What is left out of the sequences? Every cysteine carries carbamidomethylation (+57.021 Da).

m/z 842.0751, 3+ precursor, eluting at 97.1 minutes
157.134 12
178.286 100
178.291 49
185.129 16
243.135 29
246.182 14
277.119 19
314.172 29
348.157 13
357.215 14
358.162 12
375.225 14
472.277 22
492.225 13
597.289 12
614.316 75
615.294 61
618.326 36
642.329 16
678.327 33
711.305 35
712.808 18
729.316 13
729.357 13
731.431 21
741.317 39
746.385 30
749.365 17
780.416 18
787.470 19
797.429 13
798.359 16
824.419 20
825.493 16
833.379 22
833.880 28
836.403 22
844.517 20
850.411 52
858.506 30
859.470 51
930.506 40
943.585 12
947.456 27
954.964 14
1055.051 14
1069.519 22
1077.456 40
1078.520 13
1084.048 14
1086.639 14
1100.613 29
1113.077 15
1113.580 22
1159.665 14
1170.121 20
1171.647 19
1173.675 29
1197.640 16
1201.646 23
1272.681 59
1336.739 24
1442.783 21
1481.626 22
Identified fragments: [(246.182, "y2+"), (375.225, "y3+"), (618.326, "y5+"), (746.385, "y6+"), (859.470, "y7+"), (930.506, "y8+"), (1100.613, "y10+"), (1171.647, "y11+"), (1077.456, "b8+"), (712.808, "b11++"), (1481.626, "b12+"), (741.317, "b12++"), (833.379, "b14++"), (357.215, "y3-H2O+"), (729.357, "y6-NH3+"), (836.403, "p-NH3+++"), (348.157, "int(FEA)"), (833.880, "b14++ isotope")]
Ranking: {"HEYFIEEEFEAGLALQGWEVK": "99%"}
Mods: none
Error: +3.0 ppm
Matched intensity: 28%
Cleavages seen: 10 of 20
Protein match: SsrA-binding protein (smpB, P0A834)
Organism: Escherichia coli
Observed mass: 2523.203 Da

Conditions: The sample is from Escherichia coli. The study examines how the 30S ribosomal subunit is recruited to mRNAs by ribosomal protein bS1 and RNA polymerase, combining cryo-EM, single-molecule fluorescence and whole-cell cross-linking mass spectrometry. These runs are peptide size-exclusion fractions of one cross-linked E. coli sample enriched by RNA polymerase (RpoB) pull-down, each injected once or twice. Experimental condition: fraction: peptide SEC fraction 8. Protease for the digest: trypsin. Fragment spectra were generated by HCD and measured on Orbitrap Fusion Lumos.